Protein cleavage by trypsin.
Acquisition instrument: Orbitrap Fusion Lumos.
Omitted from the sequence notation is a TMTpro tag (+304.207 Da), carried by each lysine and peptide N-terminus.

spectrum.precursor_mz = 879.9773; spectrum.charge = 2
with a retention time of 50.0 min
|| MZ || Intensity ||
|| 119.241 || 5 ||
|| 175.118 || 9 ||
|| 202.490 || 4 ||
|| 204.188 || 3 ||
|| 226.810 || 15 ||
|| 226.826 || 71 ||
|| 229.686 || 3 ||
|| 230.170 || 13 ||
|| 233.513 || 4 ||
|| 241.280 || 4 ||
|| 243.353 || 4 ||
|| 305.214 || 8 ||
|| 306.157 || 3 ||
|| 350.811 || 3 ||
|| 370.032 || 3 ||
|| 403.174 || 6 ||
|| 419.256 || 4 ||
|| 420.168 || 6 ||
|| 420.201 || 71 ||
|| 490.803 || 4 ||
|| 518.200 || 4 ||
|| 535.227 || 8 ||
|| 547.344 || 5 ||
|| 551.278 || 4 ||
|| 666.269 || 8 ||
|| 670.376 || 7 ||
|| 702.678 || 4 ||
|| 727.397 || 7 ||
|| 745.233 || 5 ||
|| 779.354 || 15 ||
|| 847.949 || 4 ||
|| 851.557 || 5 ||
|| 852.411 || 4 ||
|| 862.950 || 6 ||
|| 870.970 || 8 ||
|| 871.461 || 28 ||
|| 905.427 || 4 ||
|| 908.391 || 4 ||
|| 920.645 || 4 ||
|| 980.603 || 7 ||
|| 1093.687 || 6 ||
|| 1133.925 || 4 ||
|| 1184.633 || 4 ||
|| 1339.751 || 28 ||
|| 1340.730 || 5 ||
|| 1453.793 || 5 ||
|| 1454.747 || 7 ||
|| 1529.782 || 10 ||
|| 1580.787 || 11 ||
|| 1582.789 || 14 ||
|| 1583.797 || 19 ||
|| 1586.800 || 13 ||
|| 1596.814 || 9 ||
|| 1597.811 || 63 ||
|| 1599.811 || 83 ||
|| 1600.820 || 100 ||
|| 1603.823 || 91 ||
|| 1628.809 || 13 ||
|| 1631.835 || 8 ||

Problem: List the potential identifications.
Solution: NKELMDNMR - confident

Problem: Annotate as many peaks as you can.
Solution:
175.118 y1
305.214 tag ion
306.157 y2
403.174 y3-NH3
419.256 b1
420.201 y3
518.200 y4-NH3
535.227 y4
547.344 b4^2
666.269 y5
670.376 b6^2
727.397 b7^2
779.354 y6
851.557 b2
870.970 prec-H2O^2
871.461 prec-NH3^2
908.391 y7
980.603 b3
1093.687 b4
1339.751 b6
1453.793 b7

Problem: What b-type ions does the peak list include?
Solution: b1, b2, b3, b4, b6 and b7.

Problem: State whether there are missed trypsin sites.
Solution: Missed cleavage count: 1; located after K2.